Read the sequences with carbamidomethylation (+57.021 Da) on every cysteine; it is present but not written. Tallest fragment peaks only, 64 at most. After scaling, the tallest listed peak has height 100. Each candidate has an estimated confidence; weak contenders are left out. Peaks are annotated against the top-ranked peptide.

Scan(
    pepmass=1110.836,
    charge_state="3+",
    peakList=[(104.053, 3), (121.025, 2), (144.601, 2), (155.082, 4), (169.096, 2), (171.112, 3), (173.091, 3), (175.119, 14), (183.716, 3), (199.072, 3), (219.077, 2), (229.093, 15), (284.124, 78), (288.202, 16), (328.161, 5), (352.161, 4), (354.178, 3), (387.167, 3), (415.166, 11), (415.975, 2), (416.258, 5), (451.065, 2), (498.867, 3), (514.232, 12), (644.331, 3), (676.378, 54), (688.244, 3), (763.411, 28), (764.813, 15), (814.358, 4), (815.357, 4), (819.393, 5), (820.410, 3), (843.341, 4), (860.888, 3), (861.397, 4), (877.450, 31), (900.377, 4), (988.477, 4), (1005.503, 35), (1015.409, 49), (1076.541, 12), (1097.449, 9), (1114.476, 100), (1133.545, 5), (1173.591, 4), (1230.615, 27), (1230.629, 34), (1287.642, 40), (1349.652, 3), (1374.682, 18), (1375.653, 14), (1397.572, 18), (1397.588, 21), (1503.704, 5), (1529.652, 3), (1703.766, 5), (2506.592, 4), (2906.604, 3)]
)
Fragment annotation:
* 175.119 = y1
* 288.202 = y2
* 416.258 = y3
* 676.378 = y5
* 763.411 = y6
* 877.450 = y7
* 1005.503 = y8
* 1076.541 = y9
* 1230.629 = y11
* 1287.642 = y12
* 644.331 = y12(2+)
* 1374.682 = y13
* 1503.704 = y14
* 1703.766 = y16
* 229.093 = b2
* 328.161 = b3
* 514.232 = b5
* 900.377 = b8
* 1015.409 = b9
* 1114.476 = b10
* 1397.588 = b13
* 764.813 = b14(2+)
* 814.358 = b15(2+)
* 988.477 = y8-17
* 1097.449 = b10-17
* 155.082 = internal GP
* 169.096 = internal PA
* 171.112 = internal VA
* 284.124 = internal PAD
* 354.178 = internal PGAQ
* 415.166 = internal PADM
* 104.053 = Imm-M
Potential peptides:
1. NNVGERDDDVPADMVAEESGPGAQNSPYQLR - 0.99
Mods: none | Molecular formula: C136H212N42O54S | Calculated monoisotopic mass: 3329.4855 Da | Intensity explained: 82% | Bonds covered: 21 of 30 | Species: Homo sapiens

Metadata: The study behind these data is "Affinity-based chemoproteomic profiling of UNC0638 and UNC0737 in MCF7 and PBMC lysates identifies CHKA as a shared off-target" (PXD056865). The sample originates from Homo sapiens. Affinity-based chemoproteomics was used to find protein targets of the G9a/GLP inhibitor UNC0638 and its inactive control UNC0737. A biotinylated UNC0638 analogue on streptavidin beads enriched binders from MCF7 or PBMC lysates pre-incubated with DMSO, UNC0638 or UNC0737 as competitors. Experimental condition: strain: MCF7; material: whole cell lysate; extract: affinity pull-down on immobilised UNC0965 (biotinylated UNC0638). Proteolytic enzyme: trypsin. Acquired on Q Exactive. Fragments with a clear isotope pattern were recalculated as singly charged ions.